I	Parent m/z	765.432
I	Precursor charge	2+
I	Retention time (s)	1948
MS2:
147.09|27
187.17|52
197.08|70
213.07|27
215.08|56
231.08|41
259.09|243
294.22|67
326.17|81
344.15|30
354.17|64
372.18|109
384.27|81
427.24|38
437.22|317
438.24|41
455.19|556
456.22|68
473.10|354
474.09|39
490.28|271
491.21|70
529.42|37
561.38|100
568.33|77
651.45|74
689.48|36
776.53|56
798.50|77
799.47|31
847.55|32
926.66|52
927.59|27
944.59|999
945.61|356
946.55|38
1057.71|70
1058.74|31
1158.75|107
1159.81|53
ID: EEITIPASKAPVFK, 0.99
Modified residues: none
Molecular formula: C71H116N16O21
Theoretical neutral mass: 1528.8501 Da
Explained intensity: 77%
Bond coverage: 11 of 13
Source protein: Histone family protein DNA-binding protein (Ccel_2424, B8I5L8)
Position in protein: 67-80
Organism: Ruminiclostridium cellulolyticum
Neutral mass: 1528.849 Da
Stretches of unproven order: P11-V12
Labelled peaks:
944.59  y_9
455.19  b_4-H2O
945.61  y_9 isotope
473.10  y_9^2 or b_4
490.28  y_4
259.09  b_2
372.18  b_3
1158.75  y_11
561.38  y_5
568.33  b_5-H2O
491.21  y_4 isotope
1057.71  y_10
294.22  y_2
354.17  b_3-H2O
776.53  y_7
1159.81  y_11 isotope
926.66  y_9-H2O
231.08  a_2
529.42  y_10^2
689.48  y_6
847.55  y_8
1058.74  y_10 isotope
344.15  a_3
147.09  y_1

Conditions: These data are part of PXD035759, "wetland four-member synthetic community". Recorded for this sample: organism: Ruminiclostridium cellulolyticum + Desulfovibrio vulgaris + Methanospirillum hungatei + Methanosaeta concilii; strain: H10 + Hildenborough + JF-1 + GP6; material: cells (quad-culture cell pellet); medium: modified VM medium with 10 g/L cellulose. Cleavage enzyme: trypsin. Instrument: LTQ Orbitrap Elite (fragmentation by HCD). Low-resolution MS/MS; allow 0.5 m/z on fragment masses.